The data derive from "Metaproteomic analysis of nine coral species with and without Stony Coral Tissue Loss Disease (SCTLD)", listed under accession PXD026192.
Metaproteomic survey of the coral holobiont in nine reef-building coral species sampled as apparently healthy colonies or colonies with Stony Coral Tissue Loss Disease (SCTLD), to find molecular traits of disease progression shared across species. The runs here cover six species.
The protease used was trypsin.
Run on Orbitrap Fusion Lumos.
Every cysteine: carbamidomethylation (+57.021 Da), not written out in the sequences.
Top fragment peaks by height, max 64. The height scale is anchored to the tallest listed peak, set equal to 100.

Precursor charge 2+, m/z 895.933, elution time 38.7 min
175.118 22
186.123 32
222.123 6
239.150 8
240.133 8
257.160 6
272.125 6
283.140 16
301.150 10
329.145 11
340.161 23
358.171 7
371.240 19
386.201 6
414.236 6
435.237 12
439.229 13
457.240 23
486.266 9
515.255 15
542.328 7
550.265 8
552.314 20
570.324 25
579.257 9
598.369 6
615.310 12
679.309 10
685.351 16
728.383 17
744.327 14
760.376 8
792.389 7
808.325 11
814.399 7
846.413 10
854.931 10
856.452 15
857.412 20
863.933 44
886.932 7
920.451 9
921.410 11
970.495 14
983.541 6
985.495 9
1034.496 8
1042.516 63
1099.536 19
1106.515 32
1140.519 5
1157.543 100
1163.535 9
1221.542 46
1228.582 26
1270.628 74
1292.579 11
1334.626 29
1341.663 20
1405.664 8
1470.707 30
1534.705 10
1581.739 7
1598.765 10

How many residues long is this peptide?
The peptide is 14 residues long.

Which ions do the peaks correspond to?
175.12 y1+ | 239.15 b2-H2O+ | 240.13 b2-NH3+ | 257.16 b2+ | 386.20 b3+ | 515.26 y4-CH4SO+ | 579.26 y4+ | 744.33 y6-CH4SO+ | 808.33 y6+ | 857.41 y7-CH4SO+ | 863.93 precursor-CH4SO++ | 886.93 precursor-H2O++ | 921.41 y7+ | 970.50 y8-CH4SO+ | 983.54 b8+ | 1034.50 y8+ | 1099.54 y9-CH4SO+ | 1163.54 y9+ | 1228.58 y10-CH4SO+ | 1292.58 y10+ | 1341.66 y11-CH4SO+ | 1405.66 y11+ | 1470.71 y12-CH4SO+ | 1534.71 y12+ | 1598.77 y13-CH4SO+

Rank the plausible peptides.
KQELEELLNDQM[Oxidation]ER
P(correct): 99%

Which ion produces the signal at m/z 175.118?
At m/z 175.118: y1+, corresponding to the last residue (R), charge 1+.

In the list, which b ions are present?
b2, b3 and b8.

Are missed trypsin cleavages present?
1, C-terminal to K1.